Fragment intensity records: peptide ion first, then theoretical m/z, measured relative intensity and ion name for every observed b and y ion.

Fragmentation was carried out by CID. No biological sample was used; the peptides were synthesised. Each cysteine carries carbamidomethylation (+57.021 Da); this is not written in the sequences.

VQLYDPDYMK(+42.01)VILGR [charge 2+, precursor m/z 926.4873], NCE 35
341.218: 110 b(3)
345.224: 80 y(3)
429.765: 20 y(7)²⁺
458.309: 150 y(4)
504.282: 70 b(4)
511.297: 20 y(8)²⁺
557.377: 90 y(5)
617.337: 40 y(10)²⁺
619.309: 210 b(5)
674.850: 20 y(11)²⁺
697.837: 20 b(11)²⁺
716.361: 20 b(6)
727.482: 80 y(6)
754.379: 20 b(12)²⁺
756.382: 30 y(12)²⁺
810.921: 30 b(13)²⁺
812.924: 250 y(13)²⁺
831.388: 50 b(7)
839.431: 10 b(14)²⁺
858.523: 110 y(7)
876.953: 60 y(14)²⁺
994.452: 60 b(8)
1021.586: 80 y(8)
1125.492: 70 b(9)
1136.613: 40 y(9)
1233.666: 999 y(10)
1295.598: 40 b(10)
1348.693: 480 y(11)
1394.666: 140 b(11)
1507.750: 120 b(12)
1511.756: 270 y(12)
1620.834: 80 b(13)
1624.840: 190 y(13)
1677.856: 20 b(14)

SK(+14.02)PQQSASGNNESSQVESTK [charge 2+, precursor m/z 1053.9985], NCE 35
335.193: 509 y(3)
455.261: 190 b(4)
464.235: 869 y(4)
554.759: 100 y(10)²⁺
557.268: 150 b(11)²⁺
563.304: 869 y(5)
583.320: 430 b(5)
621.789: 160 b(12)²⁺
640.292: 80 y(12)²⁺
670.352: 420 b(6)
683.808: 70 y(13)²⁺
691.362: 919 y(6)
708.821: 190 b(14)²⁺
741.389: 430 b(7)
772.850: 100 b(15)²⁺
778.394: 589 y(7)
822.385: 110 b(16)²⁺
826.872: 50 y(16)²⁺
828.421: 190 b(8)
865.426: 999 y(8)
885.442: 70 b(9)
886.906: 250 b(17)²⁺
890.901: 320 y(17)²⁺
980.946: 130 b(19)²⁺
994.469: 619 y(9)
999.485: 709 b(10)
1108.512: 490 y(10)
1222.555: 539 y(11)
1242.571: 679 b(12)
1279.576: 380 y(12)
1366.608: 919 y(13)
1416.635: 250 b(14)
1437.645: 210 y(14)
1524.677: 719 y(15)
1544.694: 609 b(15)
1643.762: 490 b(16)
1652.736: 80 y(16)
1772.805: 100 b(17)
1859.837: 80 b(18)
1877.847: 509 y(18)

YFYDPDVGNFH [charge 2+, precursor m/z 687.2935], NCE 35
303.145: 20 y(2)
311.139: 500 b(2)
393.182: 70 y(7)²⁺
417.188: 20 y(3)
474.210: 320 y(4)
532.228: 70 y(9)²⁺
573.278: 100 y(5)
589.229: 519 b(4)
605.762: 60 y(10)²⁺
785.358: 999 y(7)
801.309: 40 b(6)
900.385: 569 y(8)
957.399: 20 b(8)
1063.448: 899 y(9)
1071.442: 10 b(9)
1210.516: 20 y(10)
1218.510: 10 b(10)